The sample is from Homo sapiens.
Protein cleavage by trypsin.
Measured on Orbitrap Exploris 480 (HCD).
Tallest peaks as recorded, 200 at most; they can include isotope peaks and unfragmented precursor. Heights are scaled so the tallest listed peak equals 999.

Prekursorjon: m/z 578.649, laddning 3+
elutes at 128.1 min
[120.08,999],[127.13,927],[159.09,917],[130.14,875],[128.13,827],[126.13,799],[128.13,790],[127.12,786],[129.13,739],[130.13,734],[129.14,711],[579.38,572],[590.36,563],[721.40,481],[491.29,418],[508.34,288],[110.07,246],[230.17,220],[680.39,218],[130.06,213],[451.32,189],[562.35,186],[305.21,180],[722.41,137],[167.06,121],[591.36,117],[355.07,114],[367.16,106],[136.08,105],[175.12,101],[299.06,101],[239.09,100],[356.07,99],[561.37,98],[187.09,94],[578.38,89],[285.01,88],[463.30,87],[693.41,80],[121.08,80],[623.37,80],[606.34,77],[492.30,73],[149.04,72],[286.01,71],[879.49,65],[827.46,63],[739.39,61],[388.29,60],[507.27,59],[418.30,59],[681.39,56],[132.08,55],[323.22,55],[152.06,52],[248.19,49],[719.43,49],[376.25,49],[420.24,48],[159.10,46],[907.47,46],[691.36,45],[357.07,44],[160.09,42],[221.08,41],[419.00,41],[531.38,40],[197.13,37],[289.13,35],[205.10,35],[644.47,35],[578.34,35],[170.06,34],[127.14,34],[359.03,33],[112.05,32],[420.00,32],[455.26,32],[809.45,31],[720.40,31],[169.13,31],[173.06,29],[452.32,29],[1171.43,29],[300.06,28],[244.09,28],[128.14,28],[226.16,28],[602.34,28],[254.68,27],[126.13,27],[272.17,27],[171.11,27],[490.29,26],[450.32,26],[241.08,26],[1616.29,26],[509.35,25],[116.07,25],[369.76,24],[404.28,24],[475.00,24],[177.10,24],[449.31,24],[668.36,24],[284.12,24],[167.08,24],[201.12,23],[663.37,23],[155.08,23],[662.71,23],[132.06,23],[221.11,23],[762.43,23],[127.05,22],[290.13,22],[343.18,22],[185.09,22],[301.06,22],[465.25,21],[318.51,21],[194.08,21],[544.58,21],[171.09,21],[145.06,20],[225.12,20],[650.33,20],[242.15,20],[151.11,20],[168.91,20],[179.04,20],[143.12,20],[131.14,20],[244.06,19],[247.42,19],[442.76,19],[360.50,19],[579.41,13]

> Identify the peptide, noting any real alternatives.
[TMTpro]-WVMWFGDGK[TMTpro]
Conf.: 0.99

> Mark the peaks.
120.08 F immonium
121.08 F immonium isotope
126.13 tag reporter
126.13 tag reporter
127.12 tag reporter
127.13 tag reporter
127.14 tag reporter
128.13 tag reporter
128.13 tag reporter
128.14 tag reporter
129.13 tag reporter
129.14 tag reporter
130.13 tag reporter
130.14 tag reporter
131.14 tag reporter
145.06 GD-CO internal
159.09 W immonium
160.09 W immonium isotope
173.06 GD internal
177.10 FG-CO internal
205.10 FG internal
226.16 y(1)++
254.68 y(2)++
305.21 tag ion
451.32 y(1)+
452.32 y(1)+ isotope
463.30 a(1)+
491.29 b(1)+
492.30 b(1)+ isotope
507.27 y(6)++
508.34 y(2)+
509.35 y(2)+ isotope
590.36 b(2)+
591.36 b(2)+ isotope
606.34 y(3)-NH3+
623.37 y(3)+
663.37 y(4)-NH3+
680.39 y(4)+
681.39 y(4)+ isotope
693.41 a(3)+
721.40 b(3)+
722.41 b(3)+ isotope
809.45 y(5)-H2O+
827.46 y(5)+
879.49 a(4)+
907.47 b(4)+

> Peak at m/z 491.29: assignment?
The annotation at m/z 491.29 is b(1)+, which stands for the first residue (W), charge 1+.

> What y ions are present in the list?
y1, y2, y3, y4, y5 and y6.

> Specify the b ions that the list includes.
b1, b2, b3 and b4.